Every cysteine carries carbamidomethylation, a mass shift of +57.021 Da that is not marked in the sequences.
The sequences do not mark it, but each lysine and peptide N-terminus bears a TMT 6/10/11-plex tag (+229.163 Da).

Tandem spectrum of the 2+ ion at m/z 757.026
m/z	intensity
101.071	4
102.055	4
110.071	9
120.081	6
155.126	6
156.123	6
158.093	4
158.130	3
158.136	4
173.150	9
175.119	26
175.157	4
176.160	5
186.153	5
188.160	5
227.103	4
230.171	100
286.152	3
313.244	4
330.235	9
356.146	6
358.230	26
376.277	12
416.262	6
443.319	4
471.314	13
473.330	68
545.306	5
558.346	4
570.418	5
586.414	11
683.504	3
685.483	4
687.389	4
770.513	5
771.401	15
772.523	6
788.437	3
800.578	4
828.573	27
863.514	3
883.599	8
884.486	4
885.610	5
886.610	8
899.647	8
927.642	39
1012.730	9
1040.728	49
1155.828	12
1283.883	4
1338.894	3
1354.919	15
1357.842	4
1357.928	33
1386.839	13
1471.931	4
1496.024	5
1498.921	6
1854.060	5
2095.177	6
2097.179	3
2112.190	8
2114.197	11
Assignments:
376.277,y(1)
473.330,y(2)
586.414,y(3)
685.483,y(4)
1155.828,y(6)
358.230,b(1)
471.314,b(2)
828.573,b(3)
927.642,b(4)
1040.728,b(5)
330.235,a(1)
443.319,a(2)
800.578,a(3)
899.647,a(4)
1012.730,a(5)
570.418,internal IKV
683.504,internal IKVI
101.071,imm. Q
230.171,tag ion
Match: QIKVIPK, 99%
Formula: C63[13C]12H132N13[15N]3O15; Monoisotopic mass: 1512.0372 Da; Matched intensity: 57%; Bonds covered: 6 of 6; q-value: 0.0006; Observed mass: 1512.037 Da

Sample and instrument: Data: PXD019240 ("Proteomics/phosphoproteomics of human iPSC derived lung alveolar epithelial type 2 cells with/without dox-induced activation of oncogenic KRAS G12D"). Taxonomy: Homo sapiens. Experimental condition: strain: iPSC line with NKX2-1 GFP and SFTPC tdTomato reporters; material: iPSC-derived alveolar epithelial type 2 cells; genotype: doxycycline-inducible KRAS G12D in AAVS1; extract: whole proteome; tmt mix: doxycycline vs vehicle. The digestion used trypsin. Spectra from Q Exactive HF-X. The software merged each recognised isotope cluster into one peak at charge 1.